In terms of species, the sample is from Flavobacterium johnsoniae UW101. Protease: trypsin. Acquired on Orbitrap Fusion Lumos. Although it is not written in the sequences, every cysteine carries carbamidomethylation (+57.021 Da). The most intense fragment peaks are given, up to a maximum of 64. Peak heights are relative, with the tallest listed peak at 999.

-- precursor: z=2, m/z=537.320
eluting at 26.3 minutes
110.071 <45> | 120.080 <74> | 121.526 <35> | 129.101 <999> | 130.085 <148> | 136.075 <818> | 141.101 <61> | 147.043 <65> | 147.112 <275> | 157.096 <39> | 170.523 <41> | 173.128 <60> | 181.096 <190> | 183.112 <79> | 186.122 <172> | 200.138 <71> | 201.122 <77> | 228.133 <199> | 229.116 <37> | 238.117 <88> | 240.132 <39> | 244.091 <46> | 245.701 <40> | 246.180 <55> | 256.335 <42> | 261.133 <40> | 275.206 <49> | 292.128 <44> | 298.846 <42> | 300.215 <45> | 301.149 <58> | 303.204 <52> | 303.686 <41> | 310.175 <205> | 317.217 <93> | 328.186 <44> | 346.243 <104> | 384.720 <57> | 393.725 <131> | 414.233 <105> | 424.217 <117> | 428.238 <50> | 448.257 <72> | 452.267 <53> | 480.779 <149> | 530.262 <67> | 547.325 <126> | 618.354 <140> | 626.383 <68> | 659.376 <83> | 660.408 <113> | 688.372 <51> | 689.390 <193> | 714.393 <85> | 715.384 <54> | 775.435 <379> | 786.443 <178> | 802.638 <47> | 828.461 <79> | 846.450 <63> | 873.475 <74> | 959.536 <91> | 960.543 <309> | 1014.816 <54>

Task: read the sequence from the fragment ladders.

A precursor at m/z 537.320 with charge 2+ means a neutral mass of 1072.625 Da.

Stepping through the y ions from the C-terminus, beginning from water plus a proton (19.018):
y1 147.112: +128.094 = K
y2 246.180: +99.068 = V
y3 317.217: +71.037 = A
y4 448.257: +131.040 = M
y5 547.325: +99.068 = V
y6 660.408: +113.083 = L/I
y7 775.435: +115.027 = D
y9 960.543: +185.108 = a gap (could be G + K, in either order)
From the last y ion to the whole peptide (MH+): 113.09 = L/I

b ladder from the N-terminus, baseline proton = 1.007:
b ion 414.233: +413.226 = an unread stretch
b ion 626.383: +212.150 = a gap (could be L/I + V, in either order)
b ion 828.461: +202.078 = a gap (could be A + M, or D + S, or T + T, in either order)
MH+ less water exceeds the last b ion by 227.16, corresponding to a gap (could be K + V, in either order)

These steps get as far as L[185.108]DLVMAVK, leaving the gaps open. Mass does not tell L from I, so L stands for either.

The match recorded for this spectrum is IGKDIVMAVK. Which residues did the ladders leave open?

185.108 Da is GK, whose residues add up to 185.116.
Peptide mass: 1072.631 Da (calculated).

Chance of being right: 99%
Fragment matches:
129.101 y(1)-H2O
130.085 y(1)-NH3
147.112 y(1)
246.180 y(2)
301.149 internal GKD
317.217 y(3)
328.186 internal DIV
414.233 b(4)
448.257 y(4)
452.267 y(8)²⁺
480.779 y(9)²⁺
547.325 y(5)
626.383 b(6)
660.408 y(6)
775.435 y(7)
828.461 b(8)
960.543 y(9)